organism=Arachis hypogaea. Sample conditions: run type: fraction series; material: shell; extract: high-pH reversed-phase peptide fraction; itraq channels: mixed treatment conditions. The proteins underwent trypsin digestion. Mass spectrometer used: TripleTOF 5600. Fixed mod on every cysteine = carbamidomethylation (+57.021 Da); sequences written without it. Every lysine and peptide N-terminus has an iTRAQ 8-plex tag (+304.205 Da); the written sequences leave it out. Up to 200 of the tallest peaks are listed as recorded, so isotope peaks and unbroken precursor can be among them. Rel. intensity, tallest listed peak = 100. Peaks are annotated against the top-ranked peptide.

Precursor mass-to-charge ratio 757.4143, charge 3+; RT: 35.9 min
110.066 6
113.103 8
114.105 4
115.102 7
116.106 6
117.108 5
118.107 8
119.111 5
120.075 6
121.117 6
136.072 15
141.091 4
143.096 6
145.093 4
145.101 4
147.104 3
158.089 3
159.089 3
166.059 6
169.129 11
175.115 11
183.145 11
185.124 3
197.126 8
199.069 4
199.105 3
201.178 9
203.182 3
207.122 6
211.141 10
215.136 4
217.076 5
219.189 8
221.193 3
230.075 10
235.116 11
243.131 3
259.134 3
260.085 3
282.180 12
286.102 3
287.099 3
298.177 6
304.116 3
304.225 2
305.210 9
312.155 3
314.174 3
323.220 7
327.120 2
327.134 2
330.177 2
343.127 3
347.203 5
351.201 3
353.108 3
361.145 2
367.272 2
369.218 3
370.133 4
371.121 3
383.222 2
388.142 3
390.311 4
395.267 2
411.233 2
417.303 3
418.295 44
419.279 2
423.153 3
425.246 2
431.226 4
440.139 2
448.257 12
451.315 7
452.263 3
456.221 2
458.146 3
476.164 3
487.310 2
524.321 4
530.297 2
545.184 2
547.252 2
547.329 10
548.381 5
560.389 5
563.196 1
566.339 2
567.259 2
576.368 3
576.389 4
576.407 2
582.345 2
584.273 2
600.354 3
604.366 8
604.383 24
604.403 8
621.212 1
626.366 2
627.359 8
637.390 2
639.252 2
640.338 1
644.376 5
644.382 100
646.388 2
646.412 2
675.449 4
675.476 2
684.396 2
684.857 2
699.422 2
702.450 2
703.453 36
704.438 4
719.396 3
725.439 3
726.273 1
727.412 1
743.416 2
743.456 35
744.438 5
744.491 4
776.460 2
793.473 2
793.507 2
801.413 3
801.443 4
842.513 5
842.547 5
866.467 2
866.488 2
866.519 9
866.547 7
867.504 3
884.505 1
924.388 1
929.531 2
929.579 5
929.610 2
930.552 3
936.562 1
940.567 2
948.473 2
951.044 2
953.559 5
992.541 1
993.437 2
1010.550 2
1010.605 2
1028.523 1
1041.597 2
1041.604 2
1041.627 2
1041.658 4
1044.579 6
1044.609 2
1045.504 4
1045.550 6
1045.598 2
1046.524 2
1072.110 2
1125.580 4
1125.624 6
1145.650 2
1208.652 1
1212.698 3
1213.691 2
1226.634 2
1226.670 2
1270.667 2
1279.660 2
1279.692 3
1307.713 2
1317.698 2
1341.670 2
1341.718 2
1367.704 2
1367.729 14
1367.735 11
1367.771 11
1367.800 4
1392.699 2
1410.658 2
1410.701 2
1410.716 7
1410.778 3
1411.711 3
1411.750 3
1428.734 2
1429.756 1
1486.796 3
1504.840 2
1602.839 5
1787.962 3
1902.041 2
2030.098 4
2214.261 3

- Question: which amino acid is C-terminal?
  Arginine, i.e. R.

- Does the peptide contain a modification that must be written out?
  Negative.

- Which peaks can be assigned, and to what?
  y3 347.203; y4 448.257; y5 547.329; y6 644.376; y7 743.456; y8 842.513; y10 1044.579; y11 1145.650; y13 1317.698; b1 418.295; b2 604.383; b3 703.453; b4 866.519; b5 953.559; b7 1125.580; b8 1226.634; b9 1341.670; b10 1428.734; y3-NH3 330.177; y4-NH3 431.226; y5-NH3 530.297; y6-H2O 626.366; y6-NH3 627.359; y6-NH3^2 314.174; y7-H2O 725.439; b8-H2O 1208.652; b10-H2O 1410.701; a1 390.311; a2 576.389; a3 675.449; int(PVT) 298.177; int(TDS) 304.116; int(PVTA) 369.218; int(VVPV) 395.267; int(YSGD) 423.153; imm. W 159.089; reporter ion 113.103; reporter ion 114.105; reporter ion 115.102; reporter ion 116.106; reporter ion 117.108; reporter ion 118.107; reporter ion 119.111; reporter ion 121.117; b10-H2O 13C 1411.711

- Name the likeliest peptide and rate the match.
  1) IWVYSGDTDSVVPVTATR (99%)